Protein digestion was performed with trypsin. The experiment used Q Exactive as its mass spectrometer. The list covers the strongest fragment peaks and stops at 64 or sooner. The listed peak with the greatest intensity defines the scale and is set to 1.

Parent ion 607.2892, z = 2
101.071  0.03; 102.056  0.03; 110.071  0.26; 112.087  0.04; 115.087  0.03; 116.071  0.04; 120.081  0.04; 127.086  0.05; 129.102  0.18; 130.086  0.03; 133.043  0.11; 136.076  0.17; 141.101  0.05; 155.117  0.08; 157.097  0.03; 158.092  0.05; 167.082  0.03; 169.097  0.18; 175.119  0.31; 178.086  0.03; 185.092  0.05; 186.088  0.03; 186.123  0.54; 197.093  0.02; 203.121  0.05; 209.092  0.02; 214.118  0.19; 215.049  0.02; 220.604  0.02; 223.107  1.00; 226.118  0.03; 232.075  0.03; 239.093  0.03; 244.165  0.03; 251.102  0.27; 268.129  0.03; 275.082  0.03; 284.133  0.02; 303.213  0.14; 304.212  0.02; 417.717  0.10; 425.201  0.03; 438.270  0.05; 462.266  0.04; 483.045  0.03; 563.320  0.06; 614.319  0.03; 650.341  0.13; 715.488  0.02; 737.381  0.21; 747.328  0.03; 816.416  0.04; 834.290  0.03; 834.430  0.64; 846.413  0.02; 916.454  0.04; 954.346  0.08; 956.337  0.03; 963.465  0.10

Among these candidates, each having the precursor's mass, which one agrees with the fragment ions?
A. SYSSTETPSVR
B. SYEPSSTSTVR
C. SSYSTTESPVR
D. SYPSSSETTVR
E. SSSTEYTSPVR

Pick B, SYEPSSTSTVR. Matching the b and y ions to the spectrum gives 3 for A, 9 for B, 1 for C, 3 for D and 1 for E.

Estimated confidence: high, 99%
Fragment ions:
mz,ion
102.056,immonium E
112.087,immonium R-NH3
136.076,immonium Y
157.097,PS-CO internal
158.092,y1-NH3
167.082,PS-H2O internal
175.119,y1
185.092,PS internal
223.107,a2
251.102,b2
417.717,y8²⁺
462.266,y4
563.320,y5
650.341,y6
737.381,y7
816.416,y8-H2O
834.430,y8
963.465,y9